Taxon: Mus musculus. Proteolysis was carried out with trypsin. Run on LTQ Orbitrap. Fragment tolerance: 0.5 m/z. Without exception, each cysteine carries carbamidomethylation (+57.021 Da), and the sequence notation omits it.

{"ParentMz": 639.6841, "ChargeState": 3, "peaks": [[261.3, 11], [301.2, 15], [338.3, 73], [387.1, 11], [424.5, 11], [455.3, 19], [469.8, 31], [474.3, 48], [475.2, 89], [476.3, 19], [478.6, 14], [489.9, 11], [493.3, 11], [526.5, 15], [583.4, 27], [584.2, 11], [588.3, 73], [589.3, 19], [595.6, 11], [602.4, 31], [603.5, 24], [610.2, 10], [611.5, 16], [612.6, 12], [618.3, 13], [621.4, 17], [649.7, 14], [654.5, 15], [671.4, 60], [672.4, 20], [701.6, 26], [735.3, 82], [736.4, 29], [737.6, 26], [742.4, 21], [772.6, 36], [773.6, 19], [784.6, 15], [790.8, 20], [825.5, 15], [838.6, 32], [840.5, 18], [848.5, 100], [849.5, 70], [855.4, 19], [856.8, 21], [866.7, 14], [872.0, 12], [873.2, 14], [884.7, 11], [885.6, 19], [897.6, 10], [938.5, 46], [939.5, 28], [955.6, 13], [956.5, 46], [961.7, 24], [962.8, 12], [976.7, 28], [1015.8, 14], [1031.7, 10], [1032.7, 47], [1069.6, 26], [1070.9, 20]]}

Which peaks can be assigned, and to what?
{"y2": 338.3, "b9-H2O 2+": 469.8, "y3": 475.2, "y3 isotope": 476.3, "b10-H2O 2+": 526.5, "y4": 588.3, "y4 isotope": 589.3, "b6": 671.4, "b6 isotope": 672.4, "y5": 735.3, "y5 isotope": 736.4, "b7": 742.4, "b14 2+": 790.8, "y6": 848.5, "y6 isotope": 849.5, "b8": 855.4, "b15 2+": 872.0, "b9-H2O": 938.5, "b9-H2O isotope": 939.5, "b9": 956.5, "y7": 961.7, "y7 isotope": 962.8, "b10": 1069.6}

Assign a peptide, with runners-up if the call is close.
SGERLQALTLLM(ox)IHYR
Reliability: very strong, 99%

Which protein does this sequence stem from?
PDZ domain-containing protein 8 (Pdzd8, B9EJ80), residues 1073 to 1088.

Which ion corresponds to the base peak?
m/z 848.5 represents y6, namely the last 6 residues (LMIHYR), charge 1+.